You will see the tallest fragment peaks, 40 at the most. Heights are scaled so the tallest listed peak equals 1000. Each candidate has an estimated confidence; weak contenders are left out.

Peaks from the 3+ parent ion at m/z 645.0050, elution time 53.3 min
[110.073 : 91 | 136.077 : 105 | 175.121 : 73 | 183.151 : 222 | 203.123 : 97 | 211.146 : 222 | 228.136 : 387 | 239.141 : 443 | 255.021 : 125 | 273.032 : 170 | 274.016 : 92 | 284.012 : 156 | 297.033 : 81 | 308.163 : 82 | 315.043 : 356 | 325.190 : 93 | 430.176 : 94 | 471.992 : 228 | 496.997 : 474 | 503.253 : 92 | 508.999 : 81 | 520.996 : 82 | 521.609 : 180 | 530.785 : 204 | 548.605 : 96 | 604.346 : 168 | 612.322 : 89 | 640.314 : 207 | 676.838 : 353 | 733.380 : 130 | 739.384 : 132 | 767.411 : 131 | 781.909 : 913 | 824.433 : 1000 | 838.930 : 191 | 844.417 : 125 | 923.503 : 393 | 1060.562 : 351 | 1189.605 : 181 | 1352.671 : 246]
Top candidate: [+42.0106]-TINPIYEHVGYTTLNR (confidence 99%)
Chemical formula: C87H133N23O27 | Theoretical neutral mass: 1931.9741 Da | Mass error: +9.8 ppm | Intensity explained: 74% | Bond coverage: 11 of 15 | Source protein: N-chimaerin (CHN1, P15882) | Protein's organism: Homo sapiens | Observed mass: 1931.993 Da | Order not shown by the fragments: T1-I2, T12-N15
Peak identities:
m/z 824.433: y_7
m/z 781.909: y_13++
m/z 239.141: b_2-H2O
m/z 923.503: y_8
m/z 228.136: int. IN
m/z 676.838: y_11++
m/z 1060.562: y_9
m/z 1352.671: y_11
m/z 211.146: int. PI
m/z 183.151: int. PI-CO
m/z 640.314: int. PIYEH
m/z 530.785: y_9++
m/z 838.930: y_14++
m/z 1189.605: y_10
m/z 521.609: y_13+++
m/z 604.346: y_5
m/z 739.384: int. PIYEHV
m/z 767.411: y_6
m/z 733.380: y_12++
m/z 136.077: immonium Y
m/z 430.176: int. YEH
m/z 325.190: int. INP
m/z 503.253: int. PIYE
m/z 110.073: immonium H
m/z 175.121: y_1

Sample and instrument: The sample is from Homo sapiens. Fragment ions were generated by HCD.